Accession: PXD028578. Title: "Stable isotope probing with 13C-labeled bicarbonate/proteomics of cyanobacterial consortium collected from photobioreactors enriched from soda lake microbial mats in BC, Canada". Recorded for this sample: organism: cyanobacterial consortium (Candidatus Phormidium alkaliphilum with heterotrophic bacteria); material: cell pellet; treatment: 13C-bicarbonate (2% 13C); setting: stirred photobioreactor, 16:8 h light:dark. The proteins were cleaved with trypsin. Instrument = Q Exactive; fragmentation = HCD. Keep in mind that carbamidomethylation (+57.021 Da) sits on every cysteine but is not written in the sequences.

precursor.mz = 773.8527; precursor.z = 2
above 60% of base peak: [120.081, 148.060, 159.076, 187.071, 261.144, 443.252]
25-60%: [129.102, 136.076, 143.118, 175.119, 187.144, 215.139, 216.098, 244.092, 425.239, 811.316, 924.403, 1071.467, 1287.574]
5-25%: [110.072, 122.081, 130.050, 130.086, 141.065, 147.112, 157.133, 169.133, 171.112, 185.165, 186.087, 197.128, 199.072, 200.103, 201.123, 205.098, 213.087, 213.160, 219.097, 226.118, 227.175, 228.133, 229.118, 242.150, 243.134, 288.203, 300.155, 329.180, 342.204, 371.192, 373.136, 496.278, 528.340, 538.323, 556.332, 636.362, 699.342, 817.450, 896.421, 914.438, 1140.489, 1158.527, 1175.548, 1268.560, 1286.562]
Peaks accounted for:
148.060 → y(1)
261.144 → y(2)
187.071 → b(2)
244.092 → b(3)
373.136 → b(4)
811.316 → b(8)
924.403 → b(9)
1071.467 → b(10)
1286.562 → b(12)
130.050 → y(1)-H2O
243.134 → y(2)-H2O
371.192 → y(3)-H2O
1140.489 → b(11)-H2O
1268.560 → b(12)-H2O
159.076 → a(2)
216.098 → a(3)
242.150 → internal QL
329.180 → internal SQL
110.072 → Imm-H
120.081 → Imm-F
1287.574 → b(12) isotope
Possible peptides:
1. DAGETEAHIFSQLE (99%)
Mods: none | Mass error: -2.5 ppm | Cleavages seen: 8 of 13 | Observed mass: 1545.691 Da | Termini: one end was not made by the enzyme